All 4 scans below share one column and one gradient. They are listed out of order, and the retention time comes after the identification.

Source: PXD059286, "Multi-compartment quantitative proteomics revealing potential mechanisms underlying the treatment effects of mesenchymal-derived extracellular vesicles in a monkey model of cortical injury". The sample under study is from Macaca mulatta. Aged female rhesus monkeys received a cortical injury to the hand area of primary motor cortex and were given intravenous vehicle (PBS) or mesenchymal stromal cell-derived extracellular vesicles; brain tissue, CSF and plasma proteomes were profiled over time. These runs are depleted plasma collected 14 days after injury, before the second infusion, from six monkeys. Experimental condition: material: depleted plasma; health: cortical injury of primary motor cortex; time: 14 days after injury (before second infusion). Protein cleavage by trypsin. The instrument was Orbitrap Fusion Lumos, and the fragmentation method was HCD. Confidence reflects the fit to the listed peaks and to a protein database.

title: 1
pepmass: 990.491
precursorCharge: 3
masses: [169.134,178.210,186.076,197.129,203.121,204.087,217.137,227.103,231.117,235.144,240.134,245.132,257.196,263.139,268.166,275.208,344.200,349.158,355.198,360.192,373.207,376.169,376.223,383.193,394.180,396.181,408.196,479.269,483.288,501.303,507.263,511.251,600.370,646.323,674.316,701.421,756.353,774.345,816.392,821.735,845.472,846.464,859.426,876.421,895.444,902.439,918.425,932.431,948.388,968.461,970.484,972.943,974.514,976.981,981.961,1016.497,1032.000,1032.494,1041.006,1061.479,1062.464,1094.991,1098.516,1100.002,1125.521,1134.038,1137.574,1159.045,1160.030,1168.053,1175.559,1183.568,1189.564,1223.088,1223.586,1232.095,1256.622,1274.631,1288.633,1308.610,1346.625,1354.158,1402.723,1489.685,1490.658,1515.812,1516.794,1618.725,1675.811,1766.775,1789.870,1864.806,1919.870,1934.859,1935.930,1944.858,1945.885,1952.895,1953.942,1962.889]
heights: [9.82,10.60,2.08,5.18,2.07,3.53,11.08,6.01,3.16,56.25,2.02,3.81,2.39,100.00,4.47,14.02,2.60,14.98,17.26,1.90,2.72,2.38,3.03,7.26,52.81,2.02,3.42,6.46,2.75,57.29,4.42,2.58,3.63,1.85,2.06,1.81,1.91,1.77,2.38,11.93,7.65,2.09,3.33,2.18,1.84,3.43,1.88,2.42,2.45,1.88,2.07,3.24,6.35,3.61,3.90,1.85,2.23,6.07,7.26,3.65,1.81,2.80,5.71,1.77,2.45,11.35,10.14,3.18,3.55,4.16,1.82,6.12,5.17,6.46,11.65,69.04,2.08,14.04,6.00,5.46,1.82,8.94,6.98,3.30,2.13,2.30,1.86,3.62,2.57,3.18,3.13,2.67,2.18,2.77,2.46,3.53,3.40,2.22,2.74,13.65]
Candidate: YVMLPVADQYNC(cam)IKHYEGSTVPEKK
Conf.: high
Lower-ranked matches: n/a
Assignments: 275.208 is y2 +KK, 501.303 is y4 +PE, 600.370 is y5 +V, 701.421 is y6 +T, 845.472 is y8 +GS, 974.514 is y9 +E, 1137.574 is y10 +Y, 1274.631 is y11 +H, 1402.723 is y12 +K, 1515.812 is y13 +I, 1789.870 is y15 +NC(cam), 895.444 is y15++, 976.981 is y16++ +Y, 1041.006 is y17++ +Q, 1098.516 is y18++ +D, 1134.038 is y19++ +A, 1183.568 is y20++ +V, 1232.095 is y21++ +P, 1288.633 is y22++ +L, 859.426 is y22+++, 1354.158 is y23++ +M, 263.139 is b2 +YV, 394.180 is b3 +M, 507.263 is b4 +L, 257.196 is y2-H2O, 483.288 is y4-H2O, 1256.622 is y11-H2O, 1935.930 is y16-NH3, 968.461 is y16-NH3++, 1032.000 is y17-H2O++, 1032.494 is y17-NH3++, 1125.521 is y19-NH3++, 1223.088 is y21-H2O++, 1223.586 is y21-NH3++, 245.132 is b2-H2O, 376.169 is b3-H2O, 235.144 is a2, 479.269 is a4, 169.134 is int PV-CO, 197.129 is int PV, 203.121 is int VM-CO, 227.103 is int PE, 231.117 is int VM, 268.166 is int PVA, 344.200 is int VML, 355.198 is int PEK, 383.193 is int PVAD, 511.251 is int PVADQ, 674.316 is int PVADQY
RT: 75.4 min

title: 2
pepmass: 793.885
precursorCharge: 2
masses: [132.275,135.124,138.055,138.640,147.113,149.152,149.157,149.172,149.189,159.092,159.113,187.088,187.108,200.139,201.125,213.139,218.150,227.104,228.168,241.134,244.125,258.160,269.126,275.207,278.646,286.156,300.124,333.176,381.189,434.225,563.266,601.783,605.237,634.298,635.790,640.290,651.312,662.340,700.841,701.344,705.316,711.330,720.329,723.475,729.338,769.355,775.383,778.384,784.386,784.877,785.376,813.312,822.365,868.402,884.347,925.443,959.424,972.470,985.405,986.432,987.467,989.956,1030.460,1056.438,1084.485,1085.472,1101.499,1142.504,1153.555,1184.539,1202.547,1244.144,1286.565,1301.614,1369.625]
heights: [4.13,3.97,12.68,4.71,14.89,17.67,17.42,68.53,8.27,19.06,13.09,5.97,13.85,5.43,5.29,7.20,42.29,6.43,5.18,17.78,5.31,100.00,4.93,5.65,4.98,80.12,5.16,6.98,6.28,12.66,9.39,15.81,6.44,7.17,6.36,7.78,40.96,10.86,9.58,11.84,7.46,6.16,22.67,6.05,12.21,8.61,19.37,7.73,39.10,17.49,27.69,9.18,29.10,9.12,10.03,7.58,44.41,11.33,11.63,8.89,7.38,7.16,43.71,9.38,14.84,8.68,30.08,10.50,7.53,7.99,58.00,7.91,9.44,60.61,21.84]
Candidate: WVVTAAHC(cam)VETDAK
Conf.: high
Lower-ranked matches: n/a
Assignments: 147.113 is y1 +K, 218.150 is y2 +A, 333.176 is y3 +D, 434.225 is y4 +T, 563.266 is y5 +E, 662.340 is y6 +V, 822.365 is y7 +C(cam), 959.424 is y8 +H, 1030.460 is y9 +A, 1101.499 is y10 +A, 1202.547 is y11 +T, 601.783 is y11++, 1301.614 is y12 +V, 651.312 is y12++, 700.841 is y13++ +V, 286.156 is b2 +WV, 925.443 is b8, 1153.555 is b10 +VE, 1369.625 is b12 +TD, 200.139 is y2-H2O, 201.125 is y2-NH3, 1084.485 is y10-NH3, 1184.539 is y11-H2O, 258.160 is a2, 784.877 is precursor-H2O++, 785.376 is precursor-NH3++, 381.189 is int TAAH, 159.092 is W immonium, 701.344 is y13++ isotope
RT: 46.1 min

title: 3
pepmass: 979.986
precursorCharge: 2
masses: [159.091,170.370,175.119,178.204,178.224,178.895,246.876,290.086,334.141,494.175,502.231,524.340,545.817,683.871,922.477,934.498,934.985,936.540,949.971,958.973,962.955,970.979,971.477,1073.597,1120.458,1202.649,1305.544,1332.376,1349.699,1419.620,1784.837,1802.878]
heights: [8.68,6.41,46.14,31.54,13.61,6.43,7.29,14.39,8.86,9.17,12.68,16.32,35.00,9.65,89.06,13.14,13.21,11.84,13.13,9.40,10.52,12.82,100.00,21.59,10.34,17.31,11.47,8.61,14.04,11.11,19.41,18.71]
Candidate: DAFC(cam)VFEHNQGLPLRR
Conf.: high
Lower-ranked matches: n/a
Assignments: 175.119 is y1 +R, 545.817 is y9++, 683.871 is y11++ +FE, 922.477 is y15++, 334.141 is b3 +DAF, 494.175 is b4 +C(cam), 1120.458 is b9, 1305.544 is b11 +QG, 1784.837 is b15, 524.340 is y4-NH3, 936.540 is y8-NH3, 1073.597 is y9-NH3, 1202.649 is y10-NH3, 1349.699 is y11-NH3, 970.979 is precursor-H2O++, 971.477 is precursor-NH3++
RT: 81.4 min

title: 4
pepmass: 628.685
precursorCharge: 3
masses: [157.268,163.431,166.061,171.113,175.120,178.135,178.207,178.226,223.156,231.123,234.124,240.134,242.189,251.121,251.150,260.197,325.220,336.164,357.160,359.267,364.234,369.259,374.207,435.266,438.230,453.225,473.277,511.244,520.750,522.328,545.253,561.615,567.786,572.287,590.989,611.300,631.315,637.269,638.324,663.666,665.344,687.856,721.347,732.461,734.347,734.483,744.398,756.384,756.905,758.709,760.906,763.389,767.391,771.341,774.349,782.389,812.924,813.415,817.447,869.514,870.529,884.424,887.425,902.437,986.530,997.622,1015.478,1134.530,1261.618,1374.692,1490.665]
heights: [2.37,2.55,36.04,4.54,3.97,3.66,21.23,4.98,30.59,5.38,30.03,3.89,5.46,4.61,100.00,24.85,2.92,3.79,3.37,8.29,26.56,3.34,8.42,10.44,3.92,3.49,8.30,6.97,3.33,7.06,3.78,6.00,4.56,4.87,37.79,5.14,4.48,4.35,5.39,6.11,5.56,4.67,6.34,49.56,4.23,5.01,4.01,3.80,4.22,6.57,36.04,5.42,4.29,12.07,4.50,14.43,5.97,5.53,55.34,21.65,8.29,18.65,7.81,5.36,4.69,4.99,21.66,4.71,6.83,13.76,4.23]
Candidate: IHIGSSYEKHPLYVLK
Conf.: high
Lower-ranked matches: n/a
Assignments: 260.197 is y2 +LK, 359.267 is y3 +V, 522.328 is y4 +Y, 732.461 is y6 +PL, 869.514 is y7 +H, 435.266 is y7++, 997.622 is y8 +K, 760.906 is y13++, 817.447 is y14++ +I, 590.989 is y15+++ +H, 251.150 is b2 +IH, 364.234 is b3 +I, 887.425 is b8, 763.389 is b13++, 812.924 is b14++ +V, 567.786 is b10-H2O++, 223.156 is a2, 171.113 is int IG, 374.207 is int PLY, 473.277 is int PLYV
RT: 52.7 min